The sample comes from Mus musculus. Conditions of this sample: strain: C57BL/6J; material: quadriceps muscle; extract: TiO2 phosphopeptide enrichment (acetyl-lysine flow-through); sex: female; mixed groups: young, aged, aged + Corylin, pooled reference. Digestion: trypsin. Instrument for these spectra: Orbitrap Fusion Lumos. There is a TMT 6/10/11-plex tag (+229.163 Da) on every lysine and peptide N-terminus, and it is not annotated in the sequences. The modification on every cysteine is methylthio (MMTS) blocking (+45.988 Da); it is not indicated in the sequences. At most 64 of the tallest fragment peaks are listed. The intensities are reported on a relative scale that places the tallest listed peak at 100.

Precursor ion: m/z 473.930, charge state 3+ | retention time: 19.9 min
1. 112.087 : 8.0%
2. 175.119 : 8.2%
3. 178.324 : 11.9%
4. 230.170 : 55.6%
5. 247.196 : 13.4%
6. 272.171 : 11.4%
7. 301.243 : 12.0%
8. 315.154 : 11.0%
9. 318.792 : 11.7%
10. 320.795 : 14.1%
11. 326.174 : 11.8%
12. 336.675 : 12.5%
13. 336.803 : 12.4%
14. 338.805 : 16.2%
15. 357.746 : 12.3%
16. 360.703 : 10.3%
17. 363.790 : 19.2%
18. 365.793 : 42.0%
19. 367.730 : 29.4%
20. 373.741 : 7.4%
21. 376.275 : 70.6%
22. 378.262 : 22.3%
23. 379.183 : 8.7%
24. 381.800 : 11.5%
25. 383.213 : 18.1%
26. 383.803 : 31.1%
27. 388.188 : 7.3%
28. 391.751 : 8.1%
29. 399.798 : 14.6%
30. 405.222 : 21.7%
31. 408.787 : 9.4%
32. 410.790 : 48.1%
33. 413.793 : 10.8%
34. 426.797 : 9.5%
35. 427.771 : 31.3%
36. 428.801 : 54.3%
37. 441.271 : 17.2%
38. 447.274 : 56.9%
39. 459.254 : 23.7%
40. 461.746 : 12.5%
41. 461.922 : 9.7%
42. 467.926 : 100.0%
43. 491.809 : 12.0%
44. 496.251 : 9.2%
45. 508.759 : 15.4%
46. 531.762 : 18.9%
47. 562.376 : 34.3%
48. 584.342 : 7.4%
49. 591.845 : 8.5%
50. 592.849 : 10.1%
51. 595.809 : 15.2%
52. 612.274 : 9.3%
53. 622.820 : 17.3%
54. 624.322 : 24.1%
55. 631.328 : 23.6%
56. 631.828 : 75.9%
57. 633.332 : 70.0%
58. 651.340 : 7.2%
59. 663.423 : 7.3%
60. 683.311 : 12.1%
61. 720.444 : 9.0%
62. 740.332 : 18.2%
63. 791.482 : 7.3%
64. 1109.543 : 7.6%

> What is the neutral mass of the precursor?
M = (m/z − 1.00728) × 3 = 1418.768 Da.

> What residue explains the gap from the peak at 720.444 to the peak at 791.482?
Taking the difference yields 71.038, in agreement with alanine (A), residue mass 71.037.

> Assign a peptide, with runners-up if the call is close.
Y(ph)RAGTSVK
Reliability: 99%
Could also be: none in contention

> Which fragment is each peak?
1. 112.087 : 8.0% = imm R-NH3
2. 175.119 : 8.2% = ?
3. 178.324 : 11.9% = ?
4. 230.170 : 55.6% = whole tag
5. 247.196 : 13.4% = ?
6. 272.171 : 11.4% = ?
7. 301.243 : 12.0% = ?
8. 315.154 : 11.0% = b(2)²⁺
9. 318.792 : 11.7% = ?
10. 320.795 : 14.1% = ?
11. 326.174 : 11.8% = ?
12. 336.675 : 12.5% = ?
13. 336.803 : 12.4% = ?
14. 338.805 : 16.2% = ?
15. 357.746 : 12.3% = ?
16. 360.703 : 10.3% = ?
17. 363.790 : 19.2% = ?
18. 365.793 : 42.0% = ?
19. 367.730 : 29.4% = ?
20. 373.741 : 7.4% = ?
21. 376.275 : 70.6% = y(1)
22. 378.262 : 22.3% = ?
23. 379.183 : 8.7% = b(4)²⁺
24. 381.800 : 11.5% = ?
25. 383.213 : 18.1% = ?
26. 383.803 : 31.1% = ?
27. 388.188 : 7.3% = ?
28. 391.751 : 8.1% = ?
29. 399.798 : 14.6% = ?
30. 405.222 : 21.7% = ?
31. 408.787 : 9.4% = ?
32. 410.790 : 48.1% = ?
33. 413.793 : 10.8% = ?
34. 426.797 : 9.5% = ?
35. 427.771 : 31.3% = ?
36. 428.801 : 54.3% = ?
37. 441.271 : 17.2% = precursor-H3PO4³⁺
38. 447.274 : 56.9% = ?
39. 459.254 : 23.7% = ?
40. 461.746 : 12.5% = ?
41. 461.922 : 9.7% = ?
42. 467.926 : 100.0% = precursor-H2O³⁺
43. 491.809 : 12.0% = ?
44. 496.251 : 9.2% = ?
45. 508.759 : 15.4% = ?
46. 531.762 : 18.9% = ?
47. 562.376 : 34.3% = y(3)
48. 584.342 : 7.4% = ?
49. 591.845 : 8.5% = ?
50. 592.849 : 10.1% = ?
51. 595.809 : 15.2% = ?
52. 612.274 : 9.3% = b(2)-NH3
53. 622.820 : 17.3% = ?
54. 624.322 : 24.1% = ?
55. 631.328 : 23.6% = ?
56. 631.828 : 75.9% = ?
57. 633.332 : 70.0% = ?
58. 651.340 : 7.2% = ?
59. 663.423 : 7.3% = y(4)
60. 683.311 : 12.1% = b(3)-NH3
61. 720.444 : 9.0% = y(5)
62. 740.332 : 18.2% = b(4)-NH3
63. 791.482 : 7.3% = y(6)
64. 1109.543 : 7.6% = ?

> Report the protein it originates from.
Titin (Ttn, A2ASS6), residues 28673 to 28680.

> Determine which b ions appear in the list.
b2 and b4.

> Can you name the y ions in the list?
y1, y3, y4, y5 and y6.